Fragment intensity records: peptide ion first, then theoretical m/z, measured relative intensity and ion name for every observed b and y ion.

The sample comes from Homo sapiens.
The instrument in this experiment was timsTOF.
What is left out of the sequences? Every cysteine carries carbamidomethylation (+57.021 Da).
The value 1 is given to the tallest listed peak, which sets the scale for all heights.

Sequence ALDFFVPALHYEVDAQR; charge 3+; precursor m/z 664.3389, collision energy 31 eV
594.292(0.673) = b5+
649.828(1.000) = y11++
699.362(0.626) = y12++
772.896(0.701) = y13++
790.413(0.776) = b7+
880.416(0.393) = y7+
903.944(0.598) = y15++
1017.475(0.533) = y8+

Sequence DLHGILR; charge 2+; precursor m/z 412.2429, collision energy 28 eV
288.203(0.697) = y2+
366.177(0.420) = b3+
401.287(0.388) = y3+
458.309(0.894) = y4+
536.283(0.165) = b5+
595.367(1.000) = y5+

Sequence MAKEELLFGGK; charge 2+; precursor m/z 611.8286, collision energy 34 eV
408.224(1.000) = y4+
521.308(0.690) = y5+
634.392(0.381) = y6+
763.435(0.476) = y7+
815.433(0.071) = b7+
892.477(0.310) = y8+
1020.572(0.206) = y9+

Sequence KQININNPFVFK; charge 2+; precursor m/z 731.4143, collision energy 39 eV
257.161(0.723) = b2+
294.181(1.000) = y2+
370.245(0.323) = b3+
393.250(0.605) = y3+
484.288(0.502) = b4+
540.318(0.344) = y4+
597.372(0.246) = b5+
637.371(0.723) = y5+
711.415(0.190) = b6+
751.414(0.436) = y6+
825.458(0.451) = b7+
865.457(0.415) = y7+
978.541(0.169) = y8+
1069.579(0.236) = b9+
1092.584(0.261) = y9+
1168.647(0.354) = b10+
1205.668(0.046) = y10+
1333.726(0.246) = y11+

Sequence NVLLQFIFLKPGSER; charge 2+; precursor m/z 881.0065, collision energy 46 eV
327.203(0.589) = b3+
440.287(0.260) = b4+
448.215(0.473) = y4+
545.268(0.637) = y5+
568.345(0.356) = b5+
673.363(0.609) = y6+
715.414(0.233) = b6+
786.447(0.575) = y7+
828.498(0.301) = b7+
933.515(1.000) = y8+
975.566(0.637) = b8+
1046.599(0.363) = y9+
1193.668(0.178) = y10+
1321.726(0.274) = y11+

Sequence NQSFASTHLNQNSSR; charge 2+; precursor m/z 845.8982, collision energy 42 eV
330.141(0.612) = b3+
349.183(0.440) = y3+
463.226(0.769) = y4+
548.246(0.149) = b5+
705.327(0.396) = y6+
818.411(0.627) = y7+
955.470(0.410) = y8+
986.469(0.627) = b9+
1056.518(0.328) = y9+
1143.550(0.410) = y10+
1214.587(1.000) = y11+

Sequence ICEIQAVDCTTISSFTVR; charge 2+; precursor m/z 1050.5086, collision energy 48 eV
403.165(0.785) = b3+
516.249(0.516) = b4+
522.303(0.548) = y4+
609.336(0.570) = y5+
644.307(1.000) = b5+
696.367(0.215) = y6+
715.344(0.624) = b6+
809.452(0.634) = y7+
814.413(0.226) = b7+
910.499(0.559) = y8+
929.440(0.602) = b8+
1011.547(0.118) = y9+
1190.518(0.979) = b10+
1286.604(0.355) = y11+
1385.673(0.355) = y12+
1456.710(0.441) = y13+

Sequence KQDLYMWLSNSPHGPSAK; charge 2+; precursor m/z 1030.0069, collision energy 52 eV
402.235(0.819) = y4+
459.256(0.349) = y5+
485.272(0.578) = b4+
596.315(0.819) = y6+
648.335(1.000) = b5+
693.368(0.928) = y7+
779.376(0.313) = b6+
780.400(0.675) = y8+
894.443(0.470) = y9+
965.455(0.663) = b7+
981.475(0.699) = y10+
1094.559(0.120) = y11+
1280.638(0.446) = y12+
1574.742(0.277) = y14+

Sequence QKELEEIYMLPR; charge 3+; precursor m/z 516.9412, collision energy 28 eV
272.172(0.674) = y2+
385.256(1.000) = y3+
386.203(0.667) = b3+
499.287(0.576) = b4+
516.296(0.659) = y4+
628.330(0.447) = b5+
679.360(0.849) = y5+
757.373(0.705) = b6+
792.444(0.242) = y6+
870.457(0.379) = b7+
1050.529(0.151) = y8+
1164.561(0.326) = b9+

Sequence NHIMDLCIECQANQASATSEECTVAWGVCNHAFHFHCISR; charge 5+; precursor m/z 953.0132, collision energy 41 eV
375.235(0.315) = y3+
496.234(0.103) = b4+
499.233(0.408) = b8++
563.755(0.446) = b9++
611.261(0.174) = b5+
643.770(0.603) = b10++
672.325(0.239) = y5+
724.345(0.337) = b6+
743.318(0.462) = b12++
793.349(0.337) = y12++
800.339(0.245) = b13++
819.393(0.239) = y6+
842.883(0.582) = y13++
864.369(0.527) = b14++
871.394(1.000) = y14++
884.375(0.125) = b7+
956.452(0.239) = y7+
964.433(0.679) = y15++
997.459(0.554) = b8+
999.952(0.348) = y16++
1049.486(0.429) = y17++
1100.010(0.440) = y18++
1126.502(0.168) = b9+
1180.025(0.332) = y19++
1311.616(0.228) = y10+
1352.584(0.283) = y22++
1403.108(0.288) = y23++

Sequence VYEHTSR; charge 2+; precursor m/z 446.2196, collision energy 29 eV
262.151(0.412) = y2+
263.139(0.368) = b2+
363.199(0.588) = y3+
392.182(0.427) = b3+
500.258(0.346) = y4+
629.300(0.882) = y5+
630.288(0.279) = b5+
792.363(1.000) = y6+

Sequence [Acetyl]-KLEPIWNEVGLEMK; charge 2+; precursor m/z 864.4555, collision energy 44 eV
407.196(0.809) = y3+
520.280(0.818) = y4+
577.301(1.000) = y5+
805.412(0.764) = y7+
809.456(0.764) = b6+
1151.609(0.218) = b9+
1208.631(0.300) = b10+
1321.715(0.100) = b11+